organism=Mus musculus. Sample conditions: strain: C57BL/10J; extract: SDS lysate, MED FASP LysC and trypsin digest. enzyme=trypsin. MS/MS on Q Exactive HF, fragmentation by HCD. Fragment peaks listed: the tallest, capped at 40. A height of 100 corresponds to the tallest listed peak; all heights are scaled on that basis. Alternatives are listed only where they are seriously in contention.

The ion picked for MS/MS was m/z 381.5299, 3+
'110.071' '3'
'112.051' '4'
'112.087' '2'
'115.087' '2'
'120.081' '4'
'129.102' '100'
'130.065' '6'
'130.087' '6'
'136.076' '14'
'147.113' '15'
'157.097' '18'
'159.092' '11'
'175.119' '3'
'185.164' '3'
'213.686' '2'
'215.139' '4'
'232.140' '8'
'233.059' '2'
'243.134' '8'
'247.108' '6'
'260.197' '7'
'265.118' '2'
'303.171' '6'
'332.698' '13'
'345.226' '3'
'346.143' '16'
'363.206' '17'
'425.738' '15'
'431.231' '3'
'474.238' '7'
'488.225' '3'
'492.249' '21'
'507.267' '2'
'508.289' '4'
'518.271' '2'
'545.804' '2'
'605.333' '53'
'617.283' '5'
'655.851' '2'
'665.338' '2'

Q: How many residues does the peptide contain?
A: Peptide length = 8 residues.

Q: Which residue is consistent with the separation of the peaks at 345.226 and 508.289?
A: It works out to 163.063, which fits tyrosine (Y) (residue mass 163.063).

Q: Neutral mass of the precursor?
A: Taking the proton mass 1.00728 off the m/z and then multiplying by 3 gives 1141.568 Da.

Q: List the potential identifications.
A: EYWRYIGR, probability 99%

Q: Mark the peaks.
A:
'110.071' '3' ?
'112.051' '4' ?
'112.087' '2' imm R-NH3
'115.087' '2' ?
'120.081' '4' ?
'129.102' '100' ?
'130.065' '6' ?
'130.087' '6' ?
'136.076' '14' imm Y
'147.113' '15' ?
'157.097' '18' ?
'159.092' '11' imm W
'175.119' '3' y(1)
'185.164' '3' ?
'213.686' '2' ?
'215.139' '4' ?
'232.140' '8' y(2)
'233.059' '2' ?
'243.134' '8' ?
'247.108' '6' ?
'260.197' '7' ?
'265.118' '2' a(2)
'303.171' '6' ?
'332.698' '13' y(5)++
'345.226' '3' y(3)
'346.143' '16' ?
'363.206' '17' ?
'425.738' '15' y(6)++
'431.231' '3' ?
'474.238' '7' ?
'488.225' '3' ?
'492.249' '21' ?
'507.267' '2' y(7)++
'508.289' '4' y(4)
'518.271' '2' ?
'545.804' '2' ?
'605.333' '53' ?
'617.283' '5' b(4)-H2O
'655.851' '2' ?
'665.338' '2' ?